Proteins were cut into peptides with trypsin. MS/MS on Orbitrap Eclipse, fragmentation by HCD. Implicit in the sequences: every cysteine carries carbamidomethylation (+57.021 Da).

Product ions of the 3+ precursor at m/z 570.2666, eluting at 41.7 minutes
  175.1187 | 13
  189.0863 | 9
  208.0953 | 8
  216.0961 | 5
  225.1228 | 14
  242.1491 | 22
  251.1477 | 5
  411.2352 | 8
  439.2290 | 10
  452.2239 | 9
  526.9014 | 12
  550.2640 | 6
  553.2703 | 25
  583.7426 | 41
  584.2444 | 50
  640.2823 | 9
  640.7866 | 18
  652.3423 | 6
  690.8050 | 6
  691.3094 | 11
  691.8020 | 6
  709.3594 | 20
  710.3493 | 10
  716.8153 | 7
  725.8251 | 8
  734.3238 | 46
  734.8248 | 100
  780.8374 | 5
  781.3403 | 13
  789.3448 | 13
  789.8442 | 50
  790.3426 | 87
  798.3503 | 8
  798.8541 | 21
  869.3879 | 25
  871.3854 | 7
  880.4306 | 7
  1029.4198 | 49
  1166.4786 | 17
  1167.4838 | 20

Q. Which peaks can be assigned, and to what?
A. y1 (175.12), y3 (452.22), y4 (553.27), y5 (652.34), y6 (709.36), y7 (869.39), y8 (1029.42), y9 (1166.48), y9++ (583.74), y10++ (640.28), y11++ (690.81), y12++ (734.32), y13++ (798.35), b2 (242.15), y13-H2O++ (789.34), y13-NH3++ (789.84), b2-NH3 (225.12), int(ST) (189.09), int(QS) (216.10), int(LH) (251.15), int(STLH) (439.23), y9++ M+1 (584.24), y13-NH3++ M+1 (790.34), y9 M+1 (1167.48)

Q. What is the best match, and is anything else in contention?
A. IQSTLHCCGVTNYR
Reliability: 99%